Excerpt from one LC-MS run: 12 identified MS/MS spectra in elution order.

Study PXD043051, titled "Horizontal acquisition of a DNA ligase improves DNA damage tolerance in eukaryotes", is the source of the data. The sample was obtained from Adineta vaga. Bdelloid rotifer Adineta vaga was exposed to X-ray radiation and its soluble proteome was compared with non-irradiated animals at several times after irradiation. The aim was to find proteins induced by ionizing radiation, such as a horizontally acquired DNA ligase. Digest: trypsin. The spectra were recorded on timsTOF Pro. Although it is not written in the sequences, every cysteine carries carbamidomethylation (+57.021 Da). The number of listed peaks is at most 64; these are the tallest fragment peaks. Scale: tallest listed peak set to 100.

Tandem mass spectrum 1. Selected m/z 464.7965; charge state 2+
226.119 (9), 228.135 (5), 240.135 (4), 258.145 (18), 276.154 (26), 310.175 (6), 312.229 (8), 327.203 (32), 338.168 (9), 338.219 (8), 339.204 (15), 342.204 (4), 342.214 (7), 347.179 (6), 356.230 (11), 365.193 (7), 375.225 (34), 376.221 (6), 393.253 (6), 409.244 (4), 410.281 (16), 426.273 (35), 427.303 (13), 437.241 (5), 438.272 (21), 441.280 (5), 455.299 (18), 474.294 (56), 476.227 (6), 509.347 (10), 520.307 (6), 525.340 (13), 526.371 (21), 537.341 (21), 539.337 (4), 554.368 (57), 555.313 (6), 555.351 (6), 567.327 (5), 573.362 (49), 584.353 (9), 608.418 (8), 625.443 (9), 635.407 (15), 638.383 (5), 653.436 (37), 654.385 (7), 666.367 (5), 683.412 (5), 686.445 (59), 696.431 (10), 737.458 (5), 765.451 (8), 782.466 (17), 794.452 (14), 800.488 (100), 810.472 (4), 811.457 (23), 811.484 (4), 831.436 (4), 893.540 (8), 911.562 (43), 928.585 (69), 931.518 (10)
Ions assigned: y2 276.154 | y3 375.225 | y4 474.294 | y5 573.362 | y6 686.445 | y7 800.488 | b3 356.230 | b4 455.299 | b5 554.368 | b6 653.436 | y2-H2O 258.145 | y5-H2O 555.351 | b2-NH3 226.119 | b3-H2O 338.219 | b3-NH3 339.204 | b4-NH3 438.272 | b5-NH3 537.341 | b7-NH3 765.451 | a4 427.303 | a5 526.371 | a6 625.443 | parent 928.585 | int. NL 228.135 | int. LVV 312.229 | int. NLV 327.203 | int. NLVV 426.273
Best match: KNLVVVEK (prob. 99%)
Neutral mass: 927.578 Da

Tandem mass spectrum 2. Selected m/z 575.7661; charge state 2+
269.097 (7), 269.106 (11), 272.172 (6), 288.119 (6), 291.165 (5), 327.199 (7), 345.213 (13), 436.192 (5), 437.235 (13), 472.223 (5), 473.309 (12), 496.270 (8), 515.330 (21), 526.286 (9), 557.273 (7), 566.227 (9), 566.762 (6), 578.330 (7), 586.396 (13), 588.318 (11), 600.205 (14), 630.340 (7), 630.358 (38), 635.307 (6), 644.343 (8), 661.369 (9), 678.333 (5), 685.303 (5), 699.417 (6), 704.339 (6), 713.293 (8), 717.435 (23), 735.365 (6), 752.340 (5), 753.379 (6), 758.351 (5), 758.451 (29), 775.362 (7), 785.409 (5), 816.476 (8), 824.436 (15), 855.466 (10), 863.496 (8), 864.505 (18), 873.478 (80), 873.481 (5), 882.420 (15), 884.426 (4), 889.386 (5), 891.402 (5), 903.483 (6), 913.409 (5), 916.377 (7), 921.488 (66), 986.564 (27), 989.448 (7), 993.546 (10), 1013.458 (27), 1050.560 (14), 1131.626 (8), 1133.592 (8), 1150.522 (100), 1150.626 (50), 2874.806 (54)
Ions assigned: y3 291.165 | y7 753.379 | y8 882.420 | y9 1013.458 | b2 269.106 | b5 600.205 | b6 713.293 | y7-H2O 735.365 | parent-H2O 2+ 566.762 | parent 1150.522
Best match: HMESDIFGSK (prob. 90%)
Neutral mass: 1149.518 Da

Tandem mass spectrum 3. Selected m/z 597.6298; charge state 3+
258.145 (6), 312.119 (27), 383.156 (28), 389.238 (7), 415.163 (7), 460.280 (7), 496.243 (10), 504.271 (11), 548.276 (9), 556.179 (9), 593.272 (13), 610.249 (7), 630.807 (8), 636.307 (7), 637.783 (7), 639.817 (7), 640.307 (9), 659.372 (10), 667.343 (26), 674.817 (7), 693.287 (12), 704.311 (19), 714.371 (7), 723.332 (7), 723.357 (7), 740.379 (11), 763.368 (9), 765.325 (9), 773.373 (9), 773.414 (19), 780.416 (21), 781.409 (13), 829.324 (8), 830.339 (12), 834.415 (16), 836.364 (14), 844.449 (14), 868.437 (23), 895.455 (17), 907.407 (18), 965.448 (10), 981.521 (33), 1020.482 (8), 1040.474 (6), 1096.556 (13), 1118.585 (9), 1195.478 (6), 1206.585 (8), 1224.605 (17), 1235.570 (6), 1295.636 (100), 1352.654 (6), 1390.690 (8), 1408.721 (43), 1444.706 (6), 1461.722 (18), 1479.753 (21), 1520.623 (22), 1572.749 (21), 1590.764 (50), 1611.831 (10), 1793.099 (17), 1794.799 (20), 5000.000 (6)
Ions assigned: y7 781.409 | y8 868.437 | y9 981.521 | y10 1118.585 | y12 2+ 674.817 | y13 1461.722 | y14 1590.764 | y13-NH3 1444.706 | y14-H2O 1572.749 | b12-NH3 1235.570
Best match: TVELDDHLSGNAVQHR (prob. 90%)
Neutral mass: 1789.868 Da

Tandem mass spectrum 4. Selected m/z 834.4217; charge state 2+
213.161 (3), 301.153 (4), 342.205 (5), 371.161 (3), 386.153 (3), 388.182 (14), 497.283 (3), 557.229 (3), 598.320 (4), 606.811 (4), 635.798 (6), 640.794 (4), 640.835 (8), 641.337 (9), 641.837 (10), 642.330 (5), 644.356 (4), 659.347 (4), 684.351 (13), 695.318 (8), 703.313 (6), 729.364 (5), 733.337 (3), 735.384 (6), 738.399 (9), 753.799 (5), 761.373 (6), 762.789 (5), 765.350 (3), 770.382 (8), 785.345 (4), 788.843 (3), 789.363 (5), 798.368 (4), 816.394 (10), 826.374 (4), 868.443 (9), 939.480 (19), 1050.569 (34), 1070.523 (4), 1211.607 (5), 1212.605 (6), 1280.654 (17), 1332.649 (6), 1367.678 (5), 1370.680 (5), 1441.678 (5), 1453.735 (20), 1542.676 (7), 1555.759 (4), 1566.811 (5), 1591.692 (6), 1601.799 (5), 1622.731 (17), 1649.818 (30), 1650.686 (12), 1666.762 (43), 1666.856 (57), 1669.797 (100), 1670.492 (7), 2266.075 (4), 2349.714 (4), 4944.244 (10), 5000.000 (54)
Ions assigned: y7 868.443 | y8 939.480 | y9 1070.523 | y11 1280.654 | y11 2+ 640.835 | y12 1367.678 | y12 2+ 684.351 | b3 301.153 | b4 388.182 | b6 598.320 | b7 729.364 | b4-NH3 371.161 | y11 2+ isotope 641.337 | y11 2+ 2nd isotope 641.837
Best match: SNVSPLMAEQYTVTK (prob. 90%)
Neutral mass: 1666.829 Da

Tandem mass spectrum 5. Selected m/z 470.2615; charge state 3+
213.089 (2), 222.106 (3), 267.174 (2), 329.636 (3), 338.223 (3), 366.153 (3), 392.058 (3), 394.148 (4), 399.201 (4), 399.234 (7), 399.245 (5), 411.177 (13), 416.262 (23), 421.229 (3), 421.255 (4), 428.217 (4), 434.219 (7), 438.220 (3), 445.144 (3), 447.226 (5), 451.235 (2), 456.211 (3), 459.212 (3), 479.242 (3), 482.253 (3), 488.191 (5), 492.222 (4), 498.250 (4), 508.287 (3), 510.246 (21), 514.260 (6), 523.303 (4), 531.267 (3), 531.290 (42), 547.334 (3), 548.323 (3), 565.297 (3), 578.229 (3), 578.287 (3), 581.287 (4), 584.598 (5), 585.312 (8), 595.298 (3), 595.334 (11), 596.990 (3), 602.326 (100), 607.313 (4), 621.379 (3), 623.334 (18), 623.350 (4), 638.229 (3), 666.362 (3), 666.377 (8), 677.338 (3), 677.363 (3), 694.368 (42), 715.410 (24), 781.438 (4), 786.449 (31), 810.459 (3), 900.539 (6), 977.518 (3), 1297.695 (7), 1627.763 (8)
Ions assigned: y3 416.262 | y4 531.290 | y5 602.326 | y6 715.410 | y7 786.449 | b3 411.177 | b4 510.246 | b5 623.334 | b6 694.368 | y3-NH3 399.234 | y4-NH3 514.260 | a4 482.253 | a5 595.334 | a6 666.377 | int. HVLA 421.255 | int. LADQ 428.217
Best match: WSHVLALADQLR (prob. 99%)
Neutral mass: 1407.763 Da

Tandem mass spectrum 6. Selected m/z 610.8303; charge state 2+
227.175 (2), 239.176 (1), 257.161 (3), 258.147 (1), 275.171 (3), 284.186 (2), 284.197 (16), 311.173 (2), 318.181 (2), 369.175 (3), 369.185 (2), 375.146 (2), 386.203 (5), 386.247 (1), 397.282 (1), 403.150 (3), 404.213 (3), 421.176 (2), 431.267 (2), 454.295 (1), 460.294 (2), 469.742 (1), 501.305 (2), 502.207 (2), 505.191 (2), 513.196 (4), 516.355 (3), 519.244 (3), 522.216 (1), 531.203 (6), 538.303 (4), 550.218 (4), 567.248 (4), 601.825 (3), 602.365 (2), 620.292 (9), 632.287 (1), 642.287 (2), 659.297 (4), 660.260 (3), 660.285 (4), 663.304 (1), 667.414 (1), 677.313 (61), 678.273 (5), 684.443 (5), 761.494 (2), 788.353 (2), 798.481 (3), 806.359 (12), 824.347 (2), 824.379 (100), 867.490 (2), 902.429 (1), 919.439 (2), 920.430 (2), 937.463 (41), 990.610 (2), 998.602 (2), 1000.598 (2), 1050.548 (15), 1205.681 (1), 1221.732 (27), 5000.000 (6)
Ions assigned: y2 275.171 | y3 404.213 | y4 519.244 | y5 620.292 | y6 677.313 | y7 824.379 | y8 937.463 | y9 1050.548 | b3 284.197 | b4 397.282 | y2-H2O 257.161 | y2-NH3 258.147 | y3-H2O 386.203 | y4-NH3 502.207 | y6-H2O 659.297 | y6-NH3 660.285 | y7-H2O 806.359 | y8-H2O 919.439 | y8-NH3 920.430 | parent-H2O 2+ 601.825 | int. IL 227.175 | int. LFG 318.181 | int. GTDE 403.150 | int. LLFG 431.267
Best match: GILLFGTDEQK (prob. 99%)
Neutral mass: 1219.646 Da

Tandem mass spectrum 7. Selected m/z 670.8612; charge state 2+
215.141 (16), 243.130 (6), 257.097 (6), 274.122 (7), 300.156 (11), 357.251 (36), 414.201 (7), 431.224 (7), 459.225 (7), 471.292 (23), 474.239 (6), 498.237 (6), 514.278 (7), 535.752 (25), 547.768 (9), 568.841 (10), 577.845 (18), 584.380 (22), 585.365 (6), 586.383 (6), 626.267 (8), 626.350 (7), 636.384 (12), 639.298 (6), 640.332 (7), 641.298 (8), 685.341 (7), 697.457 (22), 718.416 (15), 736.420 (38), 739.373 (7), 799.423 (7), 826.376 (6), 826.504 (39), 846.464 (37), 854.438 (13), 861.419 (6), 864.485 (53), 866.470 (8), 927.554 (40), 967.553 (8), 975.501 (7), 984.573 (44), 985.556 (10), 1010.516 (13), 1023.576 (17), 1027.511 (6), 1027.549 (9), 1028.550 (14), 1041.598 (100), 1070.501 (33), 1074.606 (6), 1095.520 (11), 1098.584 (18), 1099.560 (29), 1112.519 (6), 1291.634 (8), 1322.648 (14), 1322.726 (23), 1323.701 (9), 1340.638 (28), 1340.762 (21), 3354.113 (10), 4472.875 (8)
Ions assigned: y6 736.420 | y7 864.485 | y8 1027.549 | y8 2+ 514.278 | y9 1098.584 | y6-H2O 718.416 | y7-H2O 846.464 | y8-NH3 1010.516 | b4-H2O 459.225 | a2 215.141
Best match: ELAYQTFEVLK (prob. 90%)
Neutral mass: 1339.708 Da

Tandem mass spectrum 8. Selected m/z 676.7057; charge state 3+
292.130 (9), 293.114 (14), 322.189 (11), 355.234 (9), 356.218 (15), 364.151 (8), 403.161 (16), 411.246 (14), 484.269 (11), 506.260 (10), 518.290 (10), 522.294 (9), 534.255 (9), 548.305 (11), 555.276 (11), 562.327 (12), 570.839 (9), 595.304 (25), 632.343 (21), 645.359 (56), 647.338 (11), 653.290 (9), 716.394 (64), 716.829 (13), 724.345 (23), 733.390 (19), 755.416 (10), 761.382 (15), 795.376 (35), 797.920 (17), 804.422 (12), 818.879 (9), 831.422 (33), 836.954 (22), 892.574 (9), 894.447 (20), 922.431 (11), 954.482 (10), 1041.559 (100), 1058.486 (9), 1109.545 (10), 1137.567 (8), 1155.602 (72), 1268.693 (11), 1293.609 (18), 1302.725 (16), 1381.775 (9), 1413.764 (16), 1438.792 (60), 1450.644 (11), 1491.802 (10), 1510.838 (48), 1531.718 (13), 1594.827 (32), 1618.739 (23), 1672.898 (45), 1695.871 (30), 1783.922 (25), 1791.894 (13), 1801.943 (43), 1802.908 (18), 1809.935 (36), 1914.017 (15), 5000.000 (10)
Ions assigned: y3 411.246 | y4 548.305 | y5 645.359 | y6 716.394 | y7 831.422 | y9 1041.559 | y10 1155.602 | y11 1268.693 | y12 1381.775 | y13 1438.792 | y14 2+ 755.416 | y15 1672.898 | y15 2+ 836.954 | y16 1801.943 | b3 356.218 | b6 647.338 | y16-H2O 1783.922 | int. YAG 292.130 | int. EY 293.114 | int. AGLL 355.234 | int. EYA 364.151
Best match: LLEYAGLLNPLDAPHHVR (prob. 99%)
Neutral mass: 2027.095 Da

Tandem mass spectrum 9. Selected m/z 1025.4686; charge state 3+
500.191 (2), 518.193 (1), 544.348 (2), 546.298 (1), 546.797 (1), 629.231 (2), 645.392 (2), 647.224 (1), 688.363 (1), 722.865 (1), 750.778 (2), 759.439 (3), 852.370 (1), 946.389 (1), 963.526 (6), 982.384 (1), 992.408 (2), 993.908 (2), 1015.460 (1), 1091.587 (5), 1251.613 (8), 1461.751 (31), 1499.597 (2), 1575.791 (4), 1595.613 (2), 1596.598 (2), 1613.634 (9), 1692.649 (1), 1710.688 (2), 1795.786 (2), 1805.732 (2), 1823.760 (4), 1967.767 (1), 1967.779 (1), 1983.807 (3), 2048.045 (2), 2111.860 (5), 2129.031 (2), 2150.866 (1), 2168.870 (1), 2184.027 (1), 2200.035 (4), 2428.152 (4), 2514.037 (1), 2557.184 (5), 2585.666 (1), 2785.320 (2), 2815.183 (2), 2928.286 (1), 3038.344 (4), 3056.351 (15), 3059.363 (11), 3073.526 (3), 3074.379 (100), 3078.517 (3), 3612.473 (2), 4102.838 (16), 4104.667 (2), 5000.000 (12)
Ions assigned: y5 544.348 | y6 645.392 | y7 759.439 | y9 963.526 | y10 1091.587 | y10 2+ 546.298 | y11 1251.613 | y22 2428.152 | y23 2557.184 | y25 2785.320 | b4 518.193 | b5 647.224 | b16 1823.760 | b17 1983.807 | b17 2+ 992.408 | b18 2111.860 | b19 2168.870 | b25 2815.183 | b26 2928.286 | b5-H2O 629.231 | b16-H2O 1805.732 | b19-H2O 2150.866 | b22-NH3 2514.037 | a16 1795.786 | parent 3074.379 | y10 2+ isotope 546.797
Best match: ECDIEELAAHCNANPVCQGFNTNGLLK (prob. 90%)
Neutral mass: 3073.384 Da

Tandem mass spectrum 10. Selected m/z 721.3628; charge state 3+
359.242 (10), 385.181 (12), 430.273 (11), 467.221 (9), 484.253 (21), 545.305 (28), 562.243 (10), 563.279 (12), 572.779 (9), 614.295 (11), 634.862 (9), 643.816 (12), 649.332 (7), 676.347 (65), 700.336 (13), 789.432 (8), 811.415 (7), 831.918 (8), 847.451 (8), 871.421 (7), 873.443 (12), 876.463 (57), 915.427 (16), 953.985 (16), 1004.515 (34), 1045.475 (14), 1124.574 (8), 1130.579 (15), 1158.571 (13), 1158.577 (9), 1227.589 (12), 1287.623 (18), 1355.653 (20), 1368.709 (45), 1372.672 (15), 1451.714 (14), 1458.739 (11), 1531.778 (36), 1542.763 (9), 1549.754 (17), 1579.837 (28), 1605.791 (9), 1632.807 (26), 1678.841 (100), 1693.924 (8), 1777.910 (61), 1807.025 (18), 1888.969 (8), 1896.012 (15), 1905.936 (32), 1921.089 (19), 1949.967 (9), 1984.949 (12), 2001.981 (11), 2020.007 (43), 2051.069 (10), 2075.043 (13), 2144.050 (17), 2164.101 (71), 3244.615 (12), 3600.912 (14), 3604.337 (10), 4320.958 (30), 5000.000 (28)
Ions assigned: y3 359.242 | y4 430.273 | y5 545.305 | y6 676.347 | y7 789.432 | y8 876.463 | y9 1004.515 | y12 1368.709 | y13 1531.778 | y14 1678.841 | y15 1777.910 | y17 2020.007 | b4 385.181 | b5 484.253 | b9 1045.475 | b10 1158.571 | b11 2+ 643.816 | y17-H2O 2001.981 | b5-NH3 467.221 | b6-NH3 614.295 | b12-H2O 1355.653 | a10 1130.579 | int. FYHN 562.243
Best match: AANQVFYHNLQSLMDAAIR (prob. 99%)
Neutral mass: 2161.067 Da

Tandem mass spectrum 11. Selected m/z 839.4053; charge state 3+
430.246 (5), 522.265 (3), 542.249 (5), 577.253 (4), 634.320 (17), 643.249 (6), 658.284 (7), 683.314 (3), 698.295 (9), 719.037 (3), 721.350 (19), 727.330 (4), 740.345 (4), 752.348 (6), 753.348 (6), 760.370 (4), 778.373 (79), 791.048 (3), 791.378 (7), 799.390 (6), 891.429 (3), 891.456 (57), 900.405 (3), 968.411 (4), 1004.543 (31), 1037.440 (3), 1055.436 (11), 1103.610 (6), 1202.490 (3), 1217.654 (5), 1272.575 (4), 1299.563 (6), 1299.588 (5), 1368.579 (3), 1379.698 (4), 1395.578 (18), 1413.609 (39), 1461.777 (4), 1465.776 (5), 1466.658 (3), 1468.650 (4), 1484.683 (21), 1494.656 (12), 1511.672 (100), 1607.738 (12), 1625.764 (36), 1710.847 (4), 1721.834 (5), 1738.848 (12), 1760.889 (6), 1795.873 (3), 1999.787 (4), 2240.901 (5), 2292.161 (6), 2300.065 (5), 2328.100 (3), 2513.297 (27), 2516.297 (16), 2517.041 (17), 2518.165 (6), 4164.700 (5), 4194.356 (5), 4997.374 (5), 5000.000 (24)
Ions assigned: y6 634.320 | y7 721.350 | y8 778.373 | y9 891.456 | y10 1004.543 | y11 1103.610 | y12 1217.654 | y14 1461.777 | y17 1760.889 | b5 643.249 | b8 968.411 | b9 1055.436 | b11 1299.563 | b12 1413.609 | b14 1625.764 | b15 1738.848 | b16 1795.873 | y8-H2O 760.370 | b9-H2O 1037.440 | b13-H2O 1494.656 | b14-H2O 1607.738 | b15-NH3 1721.834 | a15 1710.847 | int. PDSPFN 658.284
Best match: FNDEHIPDSPFNVLIGSPFGDAK (prob. 99%)
Neutral mass: 2515.194 Da

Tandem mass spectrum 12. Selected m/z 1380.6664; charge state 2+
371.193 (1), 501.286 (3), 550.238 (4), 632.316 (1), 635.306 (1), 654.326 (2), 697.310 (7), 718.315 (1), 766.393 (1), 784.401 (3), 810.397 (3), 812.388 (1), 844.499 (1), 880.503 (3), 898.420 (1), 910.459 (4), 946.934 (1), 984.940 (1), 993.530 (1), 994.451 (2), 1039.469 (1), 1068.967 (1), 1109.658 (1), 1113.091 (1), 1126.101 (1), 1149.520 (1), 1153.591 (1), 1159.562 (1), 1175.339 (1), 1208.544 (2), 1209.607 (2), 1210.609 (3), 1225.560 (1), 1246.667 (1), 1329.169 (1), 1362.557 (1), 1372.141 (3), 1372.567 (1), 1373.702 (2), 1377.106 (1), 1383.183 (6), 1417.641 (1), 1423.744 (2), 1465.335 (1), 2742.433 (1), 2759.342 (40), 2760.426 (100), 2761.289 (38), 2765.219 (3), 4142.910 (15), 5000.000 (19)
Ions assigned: y4 550.238 | y5 697.310 | y6 810.397 | y10 1209.607 | y12 1423.744 | y19 2+ 1159.562 | b6 718.315 | b8 994.451 | y10 isotope 1210.609
Best match: LDTLCDLYETLTITQAVIFCNTR (prob. 90%)
Neutral mass: 2759.318 Da